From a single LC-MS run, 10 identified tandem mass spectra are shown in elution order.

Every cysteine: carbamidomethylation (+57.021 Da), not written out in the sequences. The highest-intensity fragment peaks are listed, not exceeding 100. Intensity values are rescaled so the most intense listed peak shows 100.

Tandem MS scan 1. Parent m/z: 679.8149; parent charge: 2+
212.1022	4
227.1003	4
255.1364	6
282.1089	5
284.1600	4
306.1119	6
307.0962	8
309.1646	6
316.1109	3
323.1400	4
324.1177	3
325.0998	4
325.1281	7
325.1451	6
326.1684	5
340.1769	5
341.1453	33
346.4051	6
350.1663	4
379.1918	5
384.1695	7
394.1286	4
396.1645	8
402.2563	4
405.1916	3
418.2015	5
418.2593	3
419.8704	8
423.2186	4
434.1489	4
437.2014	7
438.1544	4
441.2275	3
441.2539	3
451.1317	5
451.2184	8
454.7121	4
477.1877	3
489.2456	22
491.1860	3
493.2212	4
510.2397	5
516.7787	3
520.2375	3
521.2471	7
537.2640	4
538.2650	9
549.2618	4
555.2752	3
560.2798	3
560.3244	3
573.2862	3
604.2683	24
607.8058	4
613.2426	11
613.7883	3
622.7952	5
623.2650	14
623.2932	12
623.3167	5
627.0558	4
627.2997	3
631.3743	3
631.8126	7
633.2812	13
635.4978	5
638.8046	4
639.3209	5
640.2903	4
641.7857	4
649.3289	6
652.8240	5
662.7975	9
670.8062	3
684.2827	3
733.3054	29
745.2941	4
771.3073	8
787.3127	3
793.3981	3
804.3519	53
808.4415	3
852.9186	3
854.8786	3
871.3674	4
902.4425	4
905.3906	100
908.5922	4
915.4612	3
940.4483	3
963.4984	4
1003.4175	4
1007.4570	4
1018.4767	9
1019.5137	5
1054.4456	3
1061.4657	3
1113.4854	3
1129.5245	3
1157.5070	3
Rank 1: NPELTAEDAENR
Est. probability: 0.99
Mods: none | Theoretical neutral mass: 1357.6110 Da | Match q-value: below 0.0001 | From protein: Uncharacterized protein C14G10.01 (SPCC14G10.01, O74414) | Taxon: Schizosaccharomyces pombe | Observed mass: 1357.615 Da
Peak annotations: 418.2015: y3, 489.2456: y4, 604.2683: y5, 733.3054: y6, 804.3519: y7, 905.3906: y8, 1018.4767: y9, 622.7952: y11^2, 212.1022: b2, 341.1453: b3, 555.2752: b5, 787.3127: y7-NH3, 1129.5245: y10-H2O, 613.7883: y11-H2O^2, 323.1400: b3-H2O, 324.1177: b3-NH3, 437.2014: b4-NH3, 537.2640: b5-H2O, 670.8062: parent-H2O^2, 227.1003: internal-PE, 316.1109: internal-AED

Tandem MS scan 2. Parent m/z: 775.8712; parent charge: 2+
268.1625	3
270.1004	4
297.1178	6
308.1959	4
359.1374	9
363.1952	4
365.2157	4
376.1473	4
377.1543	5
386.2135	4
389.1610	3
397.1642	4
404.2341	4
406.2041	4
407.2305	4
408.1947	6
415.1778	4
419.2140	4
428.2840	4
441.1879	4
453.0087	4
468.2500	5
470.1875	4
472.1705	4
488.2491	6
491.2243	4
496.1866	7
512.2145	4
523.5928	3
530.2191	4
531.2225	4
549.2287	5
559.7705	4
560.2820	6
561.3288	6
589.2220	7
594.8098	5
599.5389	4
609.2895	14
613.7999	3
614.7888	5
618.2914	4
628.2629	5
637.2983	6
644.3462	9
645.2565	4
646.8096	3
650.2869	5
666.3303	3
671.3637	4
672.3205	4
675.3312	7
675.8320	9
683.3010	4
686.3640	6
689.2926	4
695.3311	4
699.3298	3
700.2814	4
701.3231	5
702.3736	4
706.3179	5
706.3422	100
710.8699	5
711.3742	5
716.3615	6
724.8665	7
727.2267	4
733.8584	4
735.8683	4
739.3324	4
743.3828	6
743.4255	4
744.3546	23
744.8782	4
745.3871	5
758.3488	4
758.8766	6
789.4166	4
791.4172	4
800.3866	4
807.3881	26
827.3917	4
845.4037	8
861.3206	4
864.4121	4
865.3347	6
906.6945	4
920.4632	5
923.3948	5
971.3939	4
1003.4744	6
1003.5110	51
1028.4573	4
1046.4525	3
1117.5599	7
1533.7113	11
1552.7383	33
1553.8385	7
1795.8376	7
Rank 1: ATSSSNPVTPPSDYK
Est. probability: 0.90
Mods: none | Theoretical neutral mass: 1549.7260 Da | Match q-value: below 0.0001 | From protein: UBX domain-containing protein 10 (ucp10, O74498) | Taxon: Schizosaccharomyces pombe | Observed mass: 1549.728 Da
Peak annotations: 609.2895: y5, 706.3422: y6, 807.3881: y7, 1003.5110: y9, 1117.5599: y10, 744.3546: b8, 845.4037: b9, 530.2191: b6-H2O, 628.2629: b7-NH3, 827.3917: b9-H2O, 716.3615: a8, 376.1473: internal-SSSN

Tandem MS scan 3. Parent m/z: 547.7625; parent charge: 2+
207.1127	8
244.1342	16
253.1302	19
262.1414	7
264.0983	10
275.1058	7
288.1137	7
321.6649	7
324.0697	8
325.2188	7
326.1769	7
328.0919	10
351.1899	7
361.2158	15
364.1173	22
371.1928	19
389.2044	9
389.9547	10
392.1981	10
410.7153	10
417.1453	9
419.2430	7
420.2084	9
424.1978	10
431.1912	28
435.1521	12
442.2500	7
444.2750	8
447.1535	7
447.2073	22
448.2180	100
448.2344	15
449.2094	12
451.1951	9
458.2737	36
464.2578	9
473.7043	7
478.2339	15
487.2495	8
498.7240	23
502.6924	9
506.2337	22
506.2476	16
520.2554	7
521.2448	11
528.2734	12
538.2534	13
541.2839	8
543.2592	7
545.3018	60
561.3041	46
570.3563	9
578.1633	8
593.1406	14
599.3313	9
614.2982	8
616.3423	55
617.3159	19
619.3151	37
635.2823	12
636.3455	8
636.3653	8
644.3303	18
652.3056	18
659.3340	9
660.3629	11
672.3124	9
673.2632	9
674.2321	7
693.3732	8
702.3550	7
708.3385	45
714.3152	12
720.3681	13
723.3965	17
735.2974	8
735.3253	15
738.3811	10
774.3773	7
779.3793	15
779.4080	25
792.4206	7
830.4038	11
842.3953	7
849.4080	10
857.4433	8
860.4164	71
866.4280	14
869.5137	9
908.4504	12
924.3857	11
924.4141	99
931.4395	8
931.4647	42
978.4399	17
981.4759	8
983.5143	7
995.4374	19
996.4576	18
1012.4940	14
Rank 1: VASEM[Oxidation]IWDK
Est. probability: 0.99
Mods: oxidation on M5 | Theoretical neutral mass: 1093.5114 Da | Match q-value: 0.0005 | From protein: Probable mitochondrial-processing peptidase subunit beta (qcr1, Q9P7X1) | Taxon: Schizosaccharomyces pombe | Observed mass: 1093.510 Da
Peak annotations: 262.1414: y2, 448.2180: y3, 561.3041: y4, 708.3385: y5, 924.4141: y7, 995.4374: y8, 431.1912: y3-NH3, 860.4164: y7-CH4SO, 364.1173: internal-SEM[Oxidation], 435.1521: internal-ASEM[Oxidation], 447.2073: internal-M[Oxidation]IW

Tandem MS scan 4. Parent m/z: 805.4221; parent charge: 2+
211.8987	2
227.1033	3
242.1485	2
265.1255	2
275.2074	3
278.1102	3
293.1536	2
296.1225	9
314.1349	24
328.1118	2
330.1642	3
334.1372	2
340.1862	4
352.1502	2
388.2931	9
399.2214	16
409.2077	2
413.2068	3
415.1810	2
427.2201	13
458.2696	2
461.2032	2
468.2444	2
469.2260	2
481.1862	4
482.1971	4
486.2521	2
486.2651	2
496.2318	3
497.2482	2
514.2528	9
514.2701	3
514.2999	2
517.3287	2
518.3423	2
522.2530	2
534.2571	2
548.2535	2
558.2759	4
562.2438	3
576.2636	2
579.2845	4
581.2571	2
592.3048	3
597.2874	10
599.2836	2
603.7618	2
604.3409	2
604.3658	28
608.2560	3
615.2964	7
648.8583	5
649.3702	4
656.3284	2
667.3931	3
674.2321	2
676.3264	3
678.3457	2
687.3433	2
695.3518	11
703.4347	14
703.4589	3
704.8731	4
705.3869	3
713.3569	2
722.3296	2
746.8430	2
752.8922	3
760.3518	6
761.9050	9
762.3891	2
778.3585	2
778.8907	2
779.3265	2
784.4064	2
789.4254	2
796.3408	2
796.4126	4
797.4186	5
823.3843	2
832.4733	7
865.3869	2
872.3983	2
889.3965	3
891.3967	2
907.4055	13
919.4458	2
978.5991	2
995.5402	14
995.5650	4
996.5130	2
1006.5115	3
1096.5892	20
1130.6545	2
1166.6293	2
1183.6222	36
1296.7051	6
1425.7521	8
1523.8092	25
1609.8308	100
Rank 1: SPELSTYEVSELKK
Est. probability: 0.99
Mods: none | Theoretical neutral mass: 1608.8247 Da | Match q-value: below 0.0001 | From protein: Probable proline dehydrogenase, mitochondrial (SPCC70.03c, O74524) | Taxon: Schizosaccharomyces pombe | Observed mass: 1608.830 Da
Peak annotations: 275.2074: y2, 388.2931: y3, 517.3287: y4, 604.3658: y5, 703.4347: y6, 832.4733: y7, 995.5402: y8, 1096.5892: y9, 1183.6222: y10, 1296.7051: y11, 648.8583: y11^2, 1425.7521: y12, 761.9050: y13^2, 314.1349: b3, 427.2201: b4, 514.2528: b5, 615.2964: b6, 778.3585: b7, 907.4055: b8, 704.8731: y12-NH3^2, 752.8922: y13-H2O^2, 296.1225: b3-H2O, 409.2077: b4-H2O, 597.2874: b6-H2O, 760.3518: b7-H2O, 889.3965: b8-H2O, 399.2214: a4, 796.4126: parent-H2O^2, 1609.8308: parent, 227.1033: internal-PE, 330.1642: internal-ELS, 334.1372: internal-STY-H2O, 340.1862: internal-PEL, 352.1502: internal-STY

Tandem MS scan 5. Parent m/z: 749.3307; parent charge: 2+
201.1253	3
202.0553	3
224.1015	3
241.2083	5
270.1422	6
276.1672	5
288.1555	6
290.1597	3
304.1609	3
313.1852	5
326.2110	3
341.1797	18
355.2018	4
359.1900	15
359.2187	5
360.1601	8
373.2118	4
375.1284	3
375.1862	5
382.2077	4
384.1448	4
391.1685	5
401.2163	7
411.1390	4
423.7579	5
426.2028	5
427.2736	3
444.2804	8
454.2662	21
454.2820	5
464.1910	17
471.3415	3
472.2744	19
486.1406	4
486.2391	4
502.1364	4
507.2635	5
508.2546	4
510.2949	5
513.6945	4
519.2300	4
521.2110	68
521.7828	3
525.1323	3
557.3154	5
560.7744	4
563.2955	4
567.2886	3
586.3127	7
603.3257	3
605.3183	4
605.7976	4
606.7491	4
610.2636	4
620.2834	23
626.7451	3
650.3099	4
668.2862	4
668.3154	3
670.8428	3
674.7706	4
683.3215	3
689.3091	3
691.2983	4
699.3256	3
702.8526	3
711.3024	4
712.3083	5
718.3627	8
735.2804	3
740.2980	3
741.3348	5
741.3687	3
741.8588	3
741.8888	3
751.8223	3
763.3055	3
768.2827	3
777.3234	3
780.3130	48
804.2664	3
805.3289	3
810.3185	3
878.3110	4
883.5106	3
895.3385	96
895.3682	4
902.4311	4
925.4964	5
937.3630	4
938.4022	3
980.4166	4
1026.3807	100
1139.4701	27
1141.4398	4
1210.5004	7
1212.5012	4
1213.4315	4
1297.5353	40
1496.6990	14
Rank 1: TVSALMDCVGCER
Est. probability: 0.99
Mods: only the fixed ones | Theoretical neutral mass: 1496.6422 Da | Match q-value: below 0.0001 | From protein: ERO1-like protein 2 (ero12, Q9Y7P1) | Taxon: Schizosaccharomyces pombe | Observed mass: 1496.647 Da
Peak annotations: 304.1609: y2, 464.1910: y3, 521.2110: y4, 620.2834: y5, 780.3130: y6, 895.3385: y7, 1026.3807: y8, 513.6945: y8^2, 1139.4701: y9, 1210.5004: y10, 1297.5353: y11, 201.1253: b2, 288.1555: b3, 359.1900: b4, 472.2744: b5, 603.3257: b6, 878.3110: y7-NH3, 270.1422: b3-H2O, 341.1797: b4-H2O, 454.2662: b5-H2O, 444.2804: a5, 360.1601: internal-LMD

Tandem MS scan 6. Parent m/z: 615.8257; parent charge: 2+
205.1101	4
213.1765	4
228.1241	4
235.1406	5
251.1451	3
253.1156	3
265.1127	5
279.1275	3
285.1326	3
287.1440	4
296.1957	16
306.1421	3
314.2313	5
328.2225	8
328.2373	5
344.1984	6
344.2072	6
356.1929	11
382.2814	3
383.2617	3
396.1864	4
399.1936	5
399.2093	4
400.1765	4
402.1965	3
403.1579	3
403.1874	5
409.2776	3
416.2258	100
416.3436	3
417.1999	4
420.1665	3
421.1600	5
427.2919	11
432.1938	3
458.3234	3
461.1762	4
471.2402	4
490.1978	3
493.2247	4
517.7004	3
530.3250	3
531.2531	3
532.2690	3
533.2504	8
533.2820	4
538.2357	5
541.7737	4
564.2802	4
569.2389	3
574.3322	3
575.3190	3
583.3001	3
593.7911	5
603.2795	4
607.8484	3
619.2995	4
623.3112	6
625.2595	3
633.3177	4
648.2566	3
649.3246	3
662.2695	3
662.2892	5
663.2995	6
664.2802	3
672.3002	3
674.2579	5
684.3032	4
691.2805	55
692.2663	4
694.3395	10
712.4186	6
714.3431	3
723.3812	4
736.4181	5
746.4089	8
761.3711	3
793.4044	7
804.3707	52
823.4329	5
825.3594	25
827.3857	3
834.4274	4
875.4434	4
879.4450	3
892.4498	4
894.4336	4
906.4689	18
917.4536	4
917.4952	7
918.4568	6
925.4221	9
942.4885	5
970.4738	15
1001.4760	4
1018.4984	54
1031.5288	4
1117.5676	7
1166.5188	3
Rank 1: IVTLLCDPGSR
Est. probability: 0.99
Mods: only the fixed ones | Theoretical neutral mass: 1229.6438 Da | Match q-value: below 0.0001 | From protein: Cysteine synthase 2 (cys12, P87131) | Taxon: Schizosaccharomyces pombe | Observed mass: 1229.637 Da
Peak annotations: 416.2258: y4, 531.2531: y5, 691.2805: y6, 804.3707: y7, 917.4536: y8, 1018.4984: y9, 1117.5676: y10, 427.2919: b4, 674.2579: y6-NH3, 1001.4760: y9-NH3, 296.1957: b3-H2O, 409.2776: b4-H2O, 328.2225: internal-TLL

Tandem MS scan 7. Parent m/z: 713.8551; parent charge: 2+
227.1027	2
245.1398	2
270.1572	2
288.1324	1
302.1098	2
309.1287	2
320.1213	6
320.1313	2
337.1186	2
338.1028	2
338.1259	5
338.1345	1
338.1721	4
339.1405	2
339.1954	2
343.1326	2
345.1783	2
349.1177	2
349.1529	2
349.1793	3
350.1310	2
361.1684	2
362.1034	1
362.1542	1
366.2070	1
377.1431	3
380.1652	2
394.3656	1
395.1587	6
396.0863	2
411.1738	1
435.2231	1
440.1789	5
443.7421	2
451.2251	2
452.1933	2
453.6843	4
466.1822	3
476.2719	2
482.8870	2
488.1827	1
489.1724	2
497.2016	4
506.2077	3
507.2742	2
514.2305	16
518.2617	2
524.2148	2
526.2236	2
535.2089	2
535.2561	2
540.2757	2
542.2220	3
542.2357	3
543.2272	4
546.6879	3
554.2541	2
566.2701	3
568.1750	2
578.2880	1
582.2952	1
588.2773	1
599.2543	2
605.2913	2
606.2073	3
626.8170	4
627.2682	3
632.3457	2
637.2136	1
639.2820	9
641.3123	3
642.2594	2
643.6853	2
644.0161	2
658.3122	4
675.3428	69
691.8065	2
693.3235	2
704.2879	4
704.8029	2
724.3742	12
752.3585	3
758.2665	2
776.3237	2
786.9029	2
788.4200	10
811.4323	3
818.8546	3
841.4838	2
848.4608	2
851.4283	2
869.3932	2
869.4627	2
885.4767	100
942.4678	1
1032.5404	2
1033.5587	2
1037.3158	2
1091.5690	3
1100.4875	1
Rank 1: SSYGFPIPQTSSR
Est. probability: 0.99
Mods: none | Theoretical neutral mass: 1425.6888 Da | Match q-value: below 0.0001 | From protein: Uncharacterized protein C13E7.11 (SPBC13E7.11, O14364) | Taxon: Schizosaccharomyces pombe | Observed mass: 1425.696 Da
Peak annotations: 349.1793: y3, 578.2880: y5, 675.3428: y6, 338.1721: y6^2, 788.4200: y7, 885.4767: y8, 1032.5404: y9, 626.8170: y11^2, 338.1345: b3, 395.1587: b4, 542.2220: b5, 639.2820: b6, 752.3585: b7, 658.3122: y6-NH3, 320.1213: b3-H2O, 377.1431: b4-H2O, 524.2148: b5-H2O, 514.2305: a5

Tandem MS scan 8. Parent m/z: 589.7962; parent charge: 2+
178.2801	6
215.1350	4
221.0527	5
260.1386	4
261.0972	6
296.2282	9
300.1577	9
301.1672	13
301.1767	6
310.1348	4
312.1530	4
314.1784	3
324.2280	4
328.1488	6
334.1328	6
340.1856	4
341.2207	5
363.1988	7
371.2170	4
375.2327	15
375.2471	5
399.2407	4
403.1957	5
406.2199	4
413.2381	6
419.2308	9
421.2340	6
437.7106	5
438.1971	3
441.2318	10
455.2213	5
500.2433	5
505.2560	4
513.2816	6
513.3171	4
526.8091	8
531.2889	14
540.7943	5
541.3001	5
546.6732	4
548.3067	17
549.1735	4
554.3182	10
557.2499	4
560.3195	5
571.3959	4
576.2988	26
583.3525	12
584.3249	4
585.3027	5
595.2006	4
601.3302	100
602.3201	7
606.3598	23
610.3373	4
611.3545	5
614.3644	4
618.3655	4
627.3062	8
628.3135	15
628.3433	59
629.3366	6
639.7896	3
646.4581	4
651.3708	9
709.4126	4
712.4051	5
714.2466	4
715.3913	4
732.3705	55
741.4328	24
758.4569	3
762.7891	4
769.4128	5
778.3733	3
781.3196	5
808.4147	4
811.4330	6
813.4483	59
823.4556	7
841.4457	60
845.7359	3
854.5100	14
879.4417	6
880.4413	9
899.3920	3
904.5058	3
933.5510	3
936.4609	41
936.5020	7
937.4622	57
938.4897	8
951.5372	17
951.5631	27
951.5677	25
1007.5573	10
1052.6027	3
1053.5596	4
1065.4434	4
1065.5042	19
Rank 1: LEGFMPELSR
Est. probability: 0.99
Mods: none | Theoretical neutral mass: 1177.5801 Da | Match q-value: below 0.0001 | From protein: ERO1-like protein 2 (ero12, Q9Y7P1) | Taxon: Schizosaccharomyces pombe | Observed mass: 1177.578 Da
Peak annotations: 375.2327: y3, 601.3302: y5, 301.1672: y5^2, 732.3705: y6, 879.4417: y7, 936.4609: y8, 1065.5042: y9, 300.1577: b3, 340.1856: internal-PEL

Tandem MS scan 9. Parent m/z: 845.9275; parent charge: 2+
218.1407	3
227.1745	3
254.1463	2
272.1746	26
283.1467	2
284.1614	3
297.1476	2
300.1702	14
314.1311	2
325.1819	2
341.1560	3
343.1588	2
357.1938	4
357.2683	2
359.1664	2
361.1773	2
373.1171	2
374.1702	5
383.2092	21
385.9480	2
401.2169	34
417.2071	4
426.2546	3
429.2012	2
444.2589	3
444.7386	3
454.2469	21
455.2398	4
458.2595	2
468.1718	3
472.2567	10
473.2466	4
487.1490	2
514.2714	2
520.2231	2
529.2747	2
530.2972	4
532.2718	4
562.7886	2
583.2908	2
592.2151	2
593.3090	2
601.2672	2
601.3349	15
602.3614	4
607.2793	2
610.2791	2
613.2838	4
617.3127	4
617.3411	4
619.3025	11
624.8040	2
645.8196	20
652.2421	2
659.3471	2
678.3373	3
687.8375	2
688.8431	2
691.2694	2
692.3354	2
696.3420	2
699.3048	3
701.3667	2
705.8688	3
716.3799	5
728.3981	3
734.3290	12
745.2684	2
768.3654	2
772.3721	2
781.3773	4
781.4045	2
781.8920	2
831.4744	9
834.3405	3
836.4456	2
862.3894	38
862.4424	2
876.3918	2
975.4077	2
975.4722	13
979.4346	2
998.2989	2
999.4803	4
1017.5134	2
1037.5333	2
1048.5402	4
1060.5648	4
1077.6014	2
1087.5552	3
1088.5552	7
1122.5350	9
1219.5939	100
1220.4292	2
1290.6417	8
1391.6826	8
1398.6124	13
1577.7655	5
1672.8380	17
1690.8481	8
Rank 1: IWTAPFLQDSDEIR
Est. probability: 0.99
Mods: none | Theoretical neutral mass: 1689.8362 Da | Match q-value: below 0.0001 | From protein: Mitochondrial import inner membrane translocase subunit tim54 (tim54, O94624) | Taxon: Schizosaccharomyces pombe | Observed mass: 1689.840 Da
Peak annotations: 532.2718: y4, 619.3025: y5, 734.3290: y6, 862.3894: y7, 975.4722: y8, 1122.5350: y9, 1219.5939: y10, 1290.6417: y11, 645.8196: y11^2, 1391.6826: y12, 696.3420: y12^2, 1577.7655: y13, 300.1702: b2, 401.2169: b3, 472.2567: b4, 716.3799: b6, 687.8375: y12-NH3^2, 383.2092: b3-H2O, 454.2469: b4-H2O, 272.1746: a2, 444.2589: a4, 1690.8481: parent

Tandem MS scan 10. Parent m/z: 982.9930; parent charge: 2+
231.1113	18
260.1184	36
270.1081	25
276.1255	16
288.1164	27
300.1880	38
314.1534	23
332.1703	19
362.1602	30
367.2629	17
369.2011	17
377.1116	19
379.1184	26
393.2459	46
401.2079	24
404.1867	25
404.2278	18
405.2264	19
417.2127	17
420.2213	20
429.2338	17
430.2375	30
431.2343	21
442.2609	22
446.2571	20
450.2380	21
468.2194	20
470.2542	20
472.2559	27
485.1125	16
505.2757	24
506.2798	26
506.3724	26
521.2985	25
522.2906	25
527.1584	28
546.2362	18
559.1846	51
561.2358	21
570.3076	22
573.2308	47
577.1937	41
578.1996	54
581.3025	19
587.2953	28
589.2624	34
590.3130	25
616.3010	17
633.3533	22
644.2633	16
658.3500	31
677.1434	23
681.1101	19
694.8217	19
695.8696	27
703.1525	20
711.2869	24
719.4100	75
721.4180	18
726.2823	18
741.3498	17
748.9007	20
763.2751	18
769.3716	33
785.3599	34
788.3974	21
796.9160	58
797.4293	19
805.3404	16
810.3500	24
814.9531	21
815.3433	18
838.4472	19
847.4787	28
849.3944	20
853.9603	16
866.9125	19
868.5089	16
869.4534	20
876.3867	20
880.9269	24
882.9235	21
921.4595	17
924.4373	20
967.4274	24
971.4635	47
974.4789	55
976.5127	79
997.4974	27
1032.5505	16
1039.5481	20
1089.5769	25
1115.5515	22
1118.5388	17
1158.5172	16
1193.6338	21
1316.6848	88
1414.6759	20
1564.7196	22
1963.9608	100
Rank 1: SLVECTDAIEQTITWAK
Est. probability: 0.99
Mods: only the fixed ones | Theoretical neutral mass: 1963.9561 Da | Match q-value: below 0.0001 | From protein: Decaprenyl-diphosphate synthase subunit 1 (dps1, O43091) | Taxon: Schizosaccharomyces pombe | Observed mass: 1963.971 Da
Peak annotations: 404.2278: y3, 505.2757: y4, 719.4100: y6, 847.4787: y7, 976.5127: y8, 1089.5769: y9, 882.9235: y15^2, 300.1880: b3, 429.2338: b4, 589.2624: b5, 805.3404: b7, 876.3867: b8, 971.4635: b9-H2O, 974.4789: parent-NH3^2

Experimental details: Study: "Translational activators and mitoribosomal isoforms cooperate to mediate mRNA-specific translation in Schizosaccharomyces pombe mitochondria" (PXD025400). The sample was obtained from Schizosaccharomyces pombe 927. The sample: material: mitochondria; extract: anti-cMyc immunoprecipitate. The peptides result from digestion with trypsin. The instrument was timsTOF Pro.